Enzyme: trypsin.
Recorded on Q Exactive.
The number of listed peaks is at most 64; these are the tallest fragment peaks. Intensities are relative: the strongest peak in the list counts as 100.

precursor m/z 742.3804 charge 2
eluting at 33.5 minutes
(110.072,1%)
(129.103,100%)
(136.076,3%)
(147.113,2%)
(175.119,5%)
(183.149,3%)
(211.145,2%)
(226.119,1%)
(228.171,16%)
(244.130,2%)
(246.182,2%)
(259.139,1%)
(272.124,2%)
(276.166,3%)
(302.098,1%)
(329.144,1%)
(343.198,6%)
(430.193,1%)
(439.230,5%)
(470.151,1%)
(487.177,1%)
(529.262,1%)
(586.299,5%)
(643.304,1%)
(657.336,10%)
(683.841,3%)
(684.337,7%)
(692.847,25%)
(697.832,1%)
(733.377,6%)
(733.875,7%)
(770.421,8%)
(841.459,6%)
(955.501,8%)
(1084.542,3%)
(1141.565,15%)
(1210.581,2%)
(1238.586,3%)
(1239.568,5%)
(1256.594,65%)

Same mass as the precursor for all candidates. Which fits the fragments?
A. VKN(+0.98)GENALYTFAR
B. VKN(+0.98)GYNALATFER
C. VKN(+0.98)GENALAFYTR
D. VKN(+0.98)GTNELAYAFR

Option C. b and y ions with a match: 14 for A, 7 for B, 16 for C and 7 for D.

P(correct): 0.99
Fragment ions:
| m/z | ion |
|---|---|
| 136.076 | Imm-Y |
| 175.119 | y1 |
| 211.145 | b2-17 |
| 228.171 | b2 |
| 244.130 | KN(+0.98) internal |
| 259.139 | y2-17 |
| 276.166 | y2 |
| 302.098 | N(+0.98)GE internal |
| 343.198 | b3 |
| 430.193 | KN(+0.98)GE internal |
| 439.230 | y3 |
| 529.262 | b5 |
| 586.299 | y4 |
| 643.304 | b6 |
| 657.336 | y5 |
| 683.841 | y12-18^2 |
| 684.337 | y12-17^2 |
| 692.847 | y12^2 |
| 733.377 | parent-18^2 |
| 733.875 | parent-17^2 |
| 770.421 | y6 |
| 841.459 | y7 |
| 955.501 | y8 |
| 1084.542 | y9 |
| 1141.565 | y10 |
| 1238.586 | y11-18 |
| 1239.568 | y11-17 |
| 1256.594 | y11 |